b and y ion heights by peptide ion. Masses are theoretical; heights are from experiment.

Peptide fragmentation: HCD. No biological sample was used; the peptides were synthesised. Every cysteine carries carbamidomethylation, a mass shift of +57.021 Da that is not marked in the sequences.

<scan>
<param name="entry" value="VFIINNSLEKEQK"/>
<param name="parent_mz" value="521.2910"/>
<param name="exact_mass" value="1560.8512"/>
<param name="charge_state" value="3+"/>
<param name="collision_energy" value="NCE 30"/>
<moz>658.3644 601.8224 247.1441 545.2804 731.8986 1089.5535 147.1128 861.4677 975.5106 532.3090 661.3515 275.1714 774.4356 488.2589 404.2140 1202.6376 360.2282 431.2375</moz>
<intensity>1000 770 460 440 360 250 110 110 110 100 100 90 90 60 50 50 40 20</intensity>
<ann>"y11++" "y10++" "b2" "y9++" "y12++" "y9" "y1" "y7" "y8" "y4" "y5" "y2" "y6" "y8++" "y3" "y10" "b3" "y7++"</ann>
</scan>

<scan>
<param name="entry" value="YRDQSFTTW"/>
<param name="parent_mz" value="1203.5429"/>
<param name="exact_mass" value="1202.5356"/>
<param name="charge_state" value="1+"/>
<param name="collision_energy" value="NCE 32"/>
<moz>435.1987 999.4531 320.1717 769.3515 563.2573 650.2892 306.1448 898.4053 797.3577</moz>
<intensity>1000 300 260 250 210 170 160 150 130</intensity>
<ann>"b3" "b8" "b2" "y6" "b4" "b5" "y2" "b7" "b6"</ann>
</scan>

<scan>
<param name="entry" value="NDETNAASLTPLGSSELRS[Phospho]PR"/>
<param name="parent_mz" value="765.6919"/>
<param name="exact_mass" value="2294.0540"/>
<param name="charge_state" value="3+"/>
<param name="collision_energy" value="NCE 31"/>
<moz>272.1717 825.9142 230.0771 968.9780 790.3956 359.1198 861.4327 639.8137 918.4542 1278.6202 690.3376 645.2474 460.1674 175.1190 1033.4994 746.8796 924.4299 534.7453</moz>
<intensity>1000 680 530 490 480 370 360 350 350 350 280 220 150 130 130 120 90 70</intensity>
<ann>"y2" "y15++" "b2" "y18++" "y14++" "b3" "y16++" "y11++" "y17++" "y11" "y12++" "b6" "b4" "y1" "y19++" "y13++" "y7" "y9++"</ann>
</scan>

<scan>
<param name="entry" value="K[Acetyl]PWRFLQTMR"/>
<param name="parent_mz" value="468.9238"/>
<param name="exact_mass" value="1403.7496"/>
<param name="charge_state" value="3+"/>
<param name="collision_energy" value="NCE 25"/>
<moz>617.8293 569.3029 535.2657 407.2071 435.7529 379.2108 476.2633 175.1190 499.7822 268.1656 648.3497 305.6766 454.2449 757.4144 870.4985</moz>
<intensity>1000 340 120 60 50 40 40 30 30 20 20 10 10 10 10</intensity>
<ann>"y9++" "y8++" "y4" "y3" "b6++" "b5++" "y7++" "y1" "b7++" "b2" "y5" "b4++" "b3" "b5" "b6"</ann>
</scan>

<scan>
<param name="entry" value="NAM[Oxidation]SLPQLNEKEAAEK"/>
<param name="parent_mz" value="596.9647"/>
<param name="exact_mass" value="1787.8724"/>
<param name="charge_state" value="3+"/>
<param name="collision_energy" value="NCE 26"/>
<moz>628.8277 802.4034 728.8857 685.3698 186.0873 333.1227 1256.6481 918.4527 1031.5367 147.1128 418.2296 420.1548 533.2388 547.2722 580.3013 675.3672 837.9220 459.7300 804.4098</moz>
<intensity>1000 520 500 140 120 80 70 30 30 20 20 20 20 20 20 20 20 10 10</intensity>
<ann>"y11++" "y14++" "y13++" "y12++" "b2" "b3" "y11" "y8" "y9" "y1" "y4" "b4" "b5" "y5" "y10++" "y6" "y15++" "y8++" "y7"</ann>
</scan>

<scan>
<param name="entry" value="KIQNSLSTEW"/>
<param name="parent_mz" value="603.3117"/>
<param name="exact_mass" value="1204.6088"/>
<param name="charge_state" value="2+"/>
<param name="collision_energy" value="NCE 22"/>
<moz>1001.5262 205.0972 872.4836 684.4039 771.4359 334.1397 522.2195 370.2449 435.1874 501.2667 571.3198 836.3785 964.4371 242.1863 342.7056 635.3035 484.2878 722.3356</moz>
<intensity>1000 640 260 190 130 110 80 50 50 50 40 30 30 20 20 20 10 10</intensity>
<ann>"b9" "y1" "b8" "b6" "b7" "y2" "y4" "b3" "y3" "b9++" "b5" "y7" "y8" "b2" "b6++" "y5" "b4" "y6"</ann>
</scan>

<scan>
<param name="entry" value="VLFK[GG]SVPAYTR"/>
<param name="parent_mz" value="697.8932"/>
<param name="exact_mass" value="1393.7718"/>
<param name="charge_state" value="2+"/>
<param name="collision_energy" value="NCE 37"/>
<moz>793.4203 607.3198 1035.5582 1182.6266 706.3882 213.1598 175.1190 276.1666 510.2671 518.2827 360.2282 591.8170 439.2299 443.2633 602.3660 1295.7107 304.1635</moz>
<intensity>1000 880 310 260 220 160 110 70 40 40 30 30 20 20 20 20 10</intensity>
<ann>"y7" "y5" "y8" "y9" "y6" "b2" "y1" "y2" "y4" "y8++" "b3" "y9++" "y3" "b7++" "b4" "y10" "y5++"</ann>
</scan>

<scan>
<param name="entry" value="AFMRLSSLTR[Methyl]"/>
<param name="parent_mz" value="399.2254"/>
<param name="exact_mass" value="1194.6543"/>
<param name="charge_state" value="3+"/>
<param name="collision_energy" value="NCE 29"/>
<moz>489.2817 562.8159 189.1346 490.2984 690.4145 423.7614 290.1823 577.3304 403.2664 219.1128 506.2544</moz>
<intensity>1000 490 120 120 80 70 60 60 40 30 10</intensity>
<ann>"y8++" "y9++" "y1" "y4" "y6" "y7++" "y2" "y5" "y3" "b2" "b4"</ann>
</scan>

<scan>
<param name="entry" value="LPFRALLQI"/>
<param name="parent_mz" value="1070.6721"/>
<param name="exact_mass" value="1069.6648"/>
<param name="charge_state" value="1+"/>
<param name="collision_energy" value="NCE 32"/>
<moz>957.5880 939.5775 514.3137 811.5189 860.5353</moz>
<intensity>1000 140 100 70 70</intensity>
<ann>"y8" "b8" "b4" "b7" "y7"</ann>
</scan>

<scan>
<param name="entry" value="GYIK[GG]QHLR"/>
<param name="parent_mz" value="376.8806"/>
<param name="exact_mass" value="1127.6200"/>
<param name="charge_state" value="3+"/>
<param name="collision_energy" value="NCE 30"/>
<moz>553.3205 398.2328 425.2619 454.7749 175.1190 795.4584 288.2030 221.0921 536.3065 213.1346 277.1639</moz>
<intensity>1000 580 570 560 360 330 310 180 130 20 20</intensity>
<ann>"y4" "y5++" "y3" "y6++" "y1" "y5" "y2" "b2" "y7++" "y3++" "y4++"</ann>
</scan>

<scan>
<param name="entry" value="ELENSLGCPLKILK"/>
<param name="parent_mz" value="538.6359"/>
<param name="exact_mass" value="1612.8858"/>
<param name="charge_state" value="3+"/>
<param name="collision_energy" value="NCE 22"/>
<moz>621.8655 686.3868 464.7860 564.8441 521.3281 243.1339 356.2600 436.2753 711.5127 147.1128 742.9289 260.1969 372.1765 928.5648 373.2809 871.5434</moz>
<intensity>1000 890 790 680 470 120 70 70 70 40 40 20 20 20 10 10</intensity>
<ann>"y11++" "y12++" "y8++" "y10++" "y9++" "b2" "y6++" "y7++" "y6" "y1" "y13++" "y2" "b3" "y8" "y3" "y7"</ann>
</scan>

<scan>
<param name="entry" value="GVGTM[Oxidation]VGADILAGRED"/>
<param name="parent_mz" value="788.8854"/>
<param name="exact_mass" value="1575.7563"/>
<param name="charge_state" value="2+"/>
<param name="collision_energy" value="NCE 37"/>
<moz>1016.5007 773.4152 1115.5691 547.2471 660.3311 476.2100 888.4421 959.4792 157.0972 214.1186 462.2017 315.1663 419.1885 1262.6045 263.0874 561.2701 1420.6737</moz>
<intensity>1000 520 420 310 310 260 230 170 130 60 50 40 40 40 20 10 10</intensity>
<ann>"y10" "y7" "y11" "y5" "y6" "y4" "y8" "y9" "b2" "b3" "b5" "b4" "y3" "y12" "y2" "b6" "y14"</ann>
</scan>